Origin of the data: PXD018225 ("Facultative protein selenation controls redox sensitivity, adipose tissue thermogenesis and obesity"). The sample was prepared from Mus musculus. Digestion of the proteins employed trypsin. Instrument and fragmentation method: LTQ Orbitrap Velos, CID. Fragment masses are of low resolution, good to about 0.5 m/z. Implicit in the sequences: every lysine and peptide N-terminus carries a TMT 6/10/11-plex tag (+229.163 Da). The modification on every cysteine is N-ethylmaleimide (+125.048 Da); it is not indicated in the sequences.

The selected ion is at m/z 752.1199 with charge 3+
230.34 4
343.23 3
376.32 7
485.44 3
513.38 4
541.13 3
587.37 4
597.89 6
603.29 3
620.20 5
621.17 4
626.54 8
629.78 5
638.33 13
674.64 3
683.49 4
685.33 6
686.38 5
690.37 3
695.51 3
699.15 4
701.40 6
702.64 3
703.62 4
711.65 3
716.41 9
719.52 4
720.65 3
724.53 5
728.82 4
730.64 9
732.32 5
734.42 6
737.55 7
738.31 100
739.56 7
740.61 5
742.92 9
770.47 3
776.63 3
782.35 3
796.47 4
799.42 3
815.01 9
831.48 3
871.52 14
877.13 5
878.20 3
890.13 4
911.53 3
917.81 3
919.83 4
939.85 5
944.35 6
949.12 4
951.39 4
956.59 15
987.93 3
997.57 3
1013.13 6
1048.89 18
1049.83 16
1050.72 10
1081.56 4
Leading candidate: LGILGLCNTLAIEGRK (prob. 0.90)
Mods: only the fixed ones | Monoisotopic mass: 2253.3285 Da | Precursor error: +4.2 ppm | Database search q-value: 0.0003 | Source protein: Peroxisomal multifunctional enzyme type 2 (Hsd17b4, P51660) | Neutral mass: 2253.338 Da | Order taken from the database: G2-I3, C7-A11, I12-R15
Marked peaks: {"343.23": "b1", "376.32": "y1", "485.44": "a3", "513.38": "b3", "626.54": "b4", "638.33": "y15 3+", "683.49": "b5", "796.47": "b6", "815.01": "y12 2+", "831.48": "y5", "871.52": "y13 2+", "956.59": "y15 2+"}